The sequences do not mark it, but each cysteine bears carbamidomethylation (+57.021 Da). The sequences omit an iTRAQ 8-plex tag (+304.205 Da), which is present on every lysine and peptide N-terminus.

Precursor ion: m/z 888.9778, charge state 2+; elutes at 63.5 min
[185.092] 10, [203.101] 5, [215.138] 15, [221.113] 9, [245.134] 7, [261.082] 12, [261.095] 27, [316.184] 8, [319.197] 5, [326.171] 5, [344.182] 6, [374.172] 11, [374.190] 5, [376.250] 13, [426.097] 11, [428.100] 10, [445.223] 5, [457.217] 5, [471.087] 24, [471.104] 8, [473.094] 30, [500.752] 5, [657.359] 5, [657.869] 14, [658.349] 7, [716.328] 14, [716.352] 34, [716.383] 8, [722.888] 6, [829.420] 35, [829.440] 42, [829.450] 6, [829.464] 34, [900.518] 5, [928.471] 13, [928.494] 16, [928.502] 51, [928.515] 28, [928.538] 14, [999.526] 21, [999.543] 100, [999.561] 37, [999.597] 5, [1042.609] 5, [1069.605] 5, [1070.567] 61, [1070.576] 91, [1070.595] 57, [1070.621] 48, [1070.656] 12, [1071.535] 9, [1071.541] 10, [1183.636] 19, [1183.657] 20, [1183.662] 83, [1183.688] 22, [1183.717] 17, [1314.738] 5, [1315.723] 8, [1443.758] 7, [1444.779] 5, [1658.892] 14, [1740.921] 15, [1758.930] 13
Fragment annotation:
mz,ion
203.10,y2-H2O+
221.11,y2+
316.18,y3-H2O+
326.17,int. ELT-H2O
344.18,int. ELT
374.17,int. IME
376.25,b1+
445.22,y4-H2O+
716.35,b5+
829.44,b6+
928.50,b7+
999.54,b8+
1070.58,b9+
1183.66,b10+
1443.76,b12+
Match: AAN[-17.0265]GDIVAAIMELTT [70%]

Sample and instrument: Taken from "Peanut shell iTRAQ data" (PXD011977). The sample derives from Arachis hypogaea. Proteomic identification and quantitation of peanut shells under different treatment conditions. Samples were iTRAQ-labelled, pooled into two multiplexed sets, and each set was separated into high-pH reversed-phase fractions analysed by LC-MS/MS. Sample conditions: run type: fraction series; material: shell; extract: high-pH reversed-phase peptide fraction; itraq channels: mixed treatment conditions. Digestion enzyme: trypsin. Instrument used: TripleTOF 5600.